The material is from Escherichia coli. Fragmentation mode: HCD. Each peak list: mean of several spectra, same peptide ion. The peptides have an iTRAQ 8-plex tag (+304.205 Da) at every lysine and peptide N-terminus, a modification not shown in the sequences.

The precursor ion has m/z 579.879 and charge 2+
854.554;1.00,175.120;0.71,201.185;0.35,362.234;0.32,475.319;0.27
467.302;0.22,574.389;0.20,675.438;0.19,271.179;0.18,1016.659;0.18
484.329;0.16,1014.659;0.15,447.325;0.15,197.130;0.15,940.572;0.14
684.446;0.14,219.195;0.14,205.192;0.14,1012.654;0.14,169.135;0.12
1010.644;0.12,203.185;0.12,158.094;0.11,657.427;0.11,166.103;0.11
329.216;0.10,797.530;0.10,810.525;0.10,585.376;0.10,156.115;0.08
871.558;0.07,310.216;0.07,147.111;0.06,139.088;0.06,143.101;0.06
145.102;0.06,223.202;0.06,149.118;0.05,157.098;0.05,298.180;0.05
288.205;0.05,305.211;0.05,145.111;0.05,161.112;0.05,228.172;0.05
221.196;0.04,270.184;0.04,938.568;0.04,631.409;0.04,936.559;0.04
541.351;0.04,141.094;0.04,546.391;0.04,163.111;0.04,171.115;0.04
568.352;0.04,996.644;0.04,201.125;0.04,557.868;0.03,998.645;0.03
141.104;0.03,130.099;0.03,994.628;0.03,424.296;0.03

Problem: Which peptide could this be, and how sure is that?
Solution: GLVTPVLR
Confidence: firm, 99%

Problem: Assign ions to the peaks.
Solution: y1 +R 175.120, y2 +L 288.205, y4 +PV 484.329, y5 +T 585.376, y6 +V 684.446, y7 +L 797.530, b1 +G 362.234, b2 +L 475.319, b3 +V 574.389, b4 +T 675.438, b6 +PV 871.558, y1-NH3 158.094, y2-NH3 271.179, y4-NH3 467.302, y5-NH3 568.352, b4-H2O 657.427, a2 447.325, a3 546.391, int. PV-CO 169.135, int. PV 197.130, int. VT 201.125, int. VTP 298.180, int. PVL 310.216, cleaved tag 305.211

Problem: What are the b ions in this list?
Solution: b1, b2, b3, b4 and b6.

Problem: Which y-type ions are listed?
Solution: y1, y2, y4, y5, y6 and y7.

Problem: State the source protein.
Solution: Dihydrolipoyllysine-residue succinyltransferase component of 2-oxoglutarate dehydrogenase complex (sucB, P0AFG6), residues 278 to 285.